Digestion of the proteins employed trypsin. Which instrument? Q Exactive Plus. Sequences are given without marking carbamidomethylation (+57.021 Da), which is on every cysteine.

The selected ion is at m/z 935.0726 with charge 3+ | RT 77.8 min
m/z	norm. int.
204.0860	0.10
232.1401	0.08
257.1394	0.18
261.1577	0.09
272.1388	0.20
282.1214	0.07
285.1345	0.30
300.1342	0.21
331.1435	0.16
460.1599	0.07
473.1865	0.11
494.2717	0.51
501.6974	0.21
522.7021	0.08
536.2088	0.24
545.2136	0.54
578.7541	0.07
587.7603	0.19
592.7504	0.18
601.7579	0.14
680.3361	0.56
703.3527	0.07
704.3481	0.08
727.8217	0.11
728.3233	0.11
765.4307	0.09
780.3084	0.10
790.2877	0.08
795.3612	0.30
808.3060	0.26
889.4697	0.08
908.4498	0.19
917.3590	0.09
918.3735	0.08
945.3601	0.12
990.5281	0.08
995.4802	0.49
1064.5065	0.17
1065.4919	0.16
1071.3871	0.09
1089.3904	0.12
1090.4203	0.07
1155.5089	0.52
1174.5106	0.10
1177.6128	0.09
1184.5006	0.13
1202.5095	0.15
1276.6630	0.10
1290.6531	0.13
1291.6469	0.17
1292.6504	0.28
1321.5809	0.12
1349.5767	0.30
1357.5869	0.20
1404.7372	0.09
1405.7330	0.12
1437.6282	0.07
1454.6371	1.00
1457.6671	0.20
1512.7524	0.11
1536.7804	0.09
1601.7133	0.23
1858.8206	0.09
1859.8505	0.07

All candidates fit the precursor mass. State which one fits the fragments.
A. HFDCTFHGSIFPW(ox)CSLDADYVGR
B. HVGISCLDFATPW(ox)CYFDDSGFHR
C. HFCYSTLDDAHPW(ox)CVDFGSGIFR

A, HFDCTFHGSIFPW(ox)CSLDADYVGR.

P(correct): 90%
Assignments: y2+ (232.1401), y4+ (494.2717), y6+ (680.3361), y7+ (795.3612), y8+ (908.4498), y9+ (995.4802), y10+ (1155.5089), y11+ (1357.5869), y12+ (1454.6371), y12++ (727.8217), y13+ (1601.7133), b2+ (285.1345), b6+ (808.3060), b7+ (945.3601), b7++ (473.1865), b8++ (501.6974), b9++ (545.2136), b10+ (1202.5095), b10++ (601.7579), b11+ (1349.5767), b9-H2O++ (536.2088), b10-H2O+ (1184.5006), b10-H2O++ (592.7504), a2+ (257.1394), a6+ (780.3084), a10+ (1174.5106), a11+ (1321.5809), int. IF (261.1577), int. PW(ox)-CO (272.1388), int. HGS (282.1214), int. PW(ox) (300.1342), y12++ 13C (728.3233)